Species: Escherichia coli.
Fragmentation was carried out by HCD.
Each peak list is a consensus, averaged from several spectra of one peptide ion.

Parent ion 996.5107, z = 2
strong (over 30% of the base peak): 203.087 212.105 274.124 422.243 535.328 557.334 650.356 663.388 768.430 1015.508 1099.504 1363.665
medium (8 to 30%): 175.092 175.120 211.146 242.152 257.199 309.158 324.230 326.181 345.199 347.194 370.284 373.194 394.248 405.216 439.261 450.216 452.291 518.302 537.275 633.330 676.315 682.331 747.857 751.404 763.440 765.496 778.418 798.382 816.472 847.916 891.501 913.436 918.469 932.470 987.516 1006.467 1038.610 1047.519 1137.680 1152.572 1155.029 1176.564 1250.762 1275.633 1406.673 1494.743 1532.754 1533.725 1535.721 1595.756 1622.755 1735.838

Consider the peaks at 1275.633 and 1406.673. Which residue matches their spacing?
Peak-to-peak difference 131.040; matches methionine (M), residue mass 131.040.

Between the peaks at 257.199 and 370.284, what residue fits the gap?
The step is 113.085; leucine or isoleucine (L/I) has residue mass 113.084 and matches it.

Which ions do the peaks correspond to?
mz,ion
175.120,y1 +R
1047.519,y8
1176.564,y9 +E
1275.633,y10 +V
1406.673,y11 +M
1535.721,y12 +E
1622.755,y13 +S
1735.838,y14 +L
932.470,y15^2 +K
257.199,b2 +KK
370.284,b3 +L
816.472,b7
987.516,p-18^2

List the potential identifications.
KKLSEMVEEELEQMIR
Probability correct: 0.99

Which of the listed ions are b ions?
b2, b3 and b7.

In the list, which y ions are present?
y1, y8, y9, y10, y11, y12, y13, y14 and y15.

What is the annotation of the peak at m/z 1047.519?
m/z 1047.519 is assigned as y8, that is, the last 8 residues (EELEQMIR), charge 1+.